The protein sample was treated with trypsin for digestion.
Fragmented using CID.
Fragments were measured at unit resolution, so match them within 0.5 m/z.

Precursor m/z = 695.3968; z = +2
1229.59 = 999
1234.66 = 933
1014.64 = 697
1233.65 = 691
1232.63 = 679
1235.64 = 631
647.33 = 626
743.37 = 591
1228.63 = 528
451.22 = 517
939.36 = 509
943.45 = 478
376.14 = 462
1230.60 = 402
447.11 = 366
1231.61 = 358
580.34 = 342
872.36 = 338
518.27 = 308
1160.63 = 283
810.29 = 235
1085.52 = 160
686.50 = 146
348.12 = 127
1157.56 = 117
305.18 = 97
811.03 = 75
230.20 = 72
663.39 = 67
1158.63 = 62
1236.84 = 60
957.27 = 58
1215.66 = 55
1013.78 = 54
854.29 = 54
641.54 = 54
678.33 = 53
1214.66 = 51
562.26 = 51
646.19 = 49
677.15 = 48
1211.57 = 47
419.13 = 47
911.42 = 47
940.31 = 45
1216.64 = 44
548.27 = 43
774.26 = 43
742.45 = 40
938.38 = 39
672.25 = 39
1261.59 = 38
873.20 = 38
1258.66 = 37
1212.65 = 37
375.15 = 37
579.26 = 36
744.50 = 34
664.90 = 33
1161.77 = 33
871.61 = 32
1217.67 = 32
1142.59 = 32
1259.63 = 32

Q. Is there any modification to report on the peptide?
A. Yes, the peptide is modified: an iTRAQ 8-plex tag on the N-terminus and an iTRAQ 8-plex tag on K7.

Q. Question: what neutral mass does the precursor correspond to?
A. The value is 1388.779 Da, the product of (m/z − 1.00728) and 2.

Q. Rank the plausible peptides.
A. (itraq8)-AAAEYEK(itraq8) (almost certain, 99%)

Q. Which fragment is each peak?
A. 348.12 -> a1 | 376.14 -> b1 | 419.13 -> a2 | 447.11 -> b2 | 451.22 -> y1 | 518.27 -> b3 | 562.26 -> y2-H2O | 580.34 -> y2 | 647.33 -> b4 | 686.50 -> prec-H2O²⁺ | 743.37 -> y3 | 744.50 -> y3+i | 810.29 -> b5 | 854.29 -> y4-H2O | 872.36 -> y4 | 873.20 -> y4+i | 911.42 -> a6 | 939.36 -> b6 | 940.31 -> b6+i | 943.45 -> y5 | 1014.64 -> y6

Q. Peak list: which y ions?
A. y1, y2, y3, y4, y5 and y6.

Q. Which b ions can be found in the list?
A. b1, b2, b3, b4, b5 and b6.

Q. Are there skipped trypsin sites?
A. No missed cleavages.

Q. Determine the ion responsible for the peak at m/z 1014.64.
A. It is y6 at m/z 1014.64: the last 6 residues (AAEYEK), charge 1+.